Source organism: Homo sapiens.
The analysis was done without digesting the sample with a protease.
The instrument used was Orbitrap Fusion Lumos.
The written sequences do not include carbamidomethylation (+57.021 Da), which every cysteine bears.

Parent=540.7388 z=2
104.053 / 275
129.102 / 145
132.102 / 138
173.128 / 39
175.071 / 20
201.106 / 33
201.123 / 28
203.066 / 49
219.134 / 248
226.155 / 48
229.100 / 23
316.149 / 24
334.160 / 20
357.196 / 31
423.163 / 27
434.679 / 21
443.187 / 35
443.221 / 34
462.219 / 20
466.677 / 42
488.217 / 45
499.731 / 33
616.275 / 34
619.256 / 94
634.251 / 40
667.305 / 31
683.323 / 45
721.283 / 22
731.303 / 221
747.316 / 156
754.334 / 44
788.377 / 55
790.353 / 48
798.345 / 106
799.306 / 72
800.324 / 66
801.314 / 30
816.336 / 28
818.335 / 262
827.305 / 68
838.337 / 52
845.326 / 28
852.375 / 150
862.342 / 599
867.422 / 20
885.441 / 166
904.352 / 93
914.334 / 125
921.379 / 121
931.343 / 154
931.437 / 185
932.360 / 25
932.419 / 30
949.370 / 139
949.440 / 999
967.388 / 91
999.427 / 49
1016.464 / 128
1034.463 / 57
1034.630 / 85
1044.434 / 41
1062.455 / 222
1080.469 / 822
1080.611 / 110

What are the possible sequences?
1. MPKM[Oxidation]DQDSL, 99%

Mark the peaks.
imm M = 104.05, y1 = 132.10, int. DS-CO = 175.07, a2 = 201.11, y2-H2O = 201.12, int. DS = 203.07, y2 = 219.13, int. PK = 226.16, b2 = 229.10, y3-H2O = 316.15, y3 = 334.16, b3 = 357.20, b7-NH3²⁺ = 423.16, y4 = 462.22, b8-NH3²⁺ = 466.68, int. PKM[Oxidation]D = 488.22, int. PKM[Oxidation]DQ = 616.28, b5 = 619.26, int. PKM[Oxidation]DQD = 731.30, b6 = 747.32, y7-CH4SO = 788.38, b7-CH4SO = 798.35, y7 = 852.38, b7 = 862.34, a8 = 921.38, b8 = 949.37, p = 1080.47

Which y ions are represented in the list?
y1, y2, y3, y4 and y7.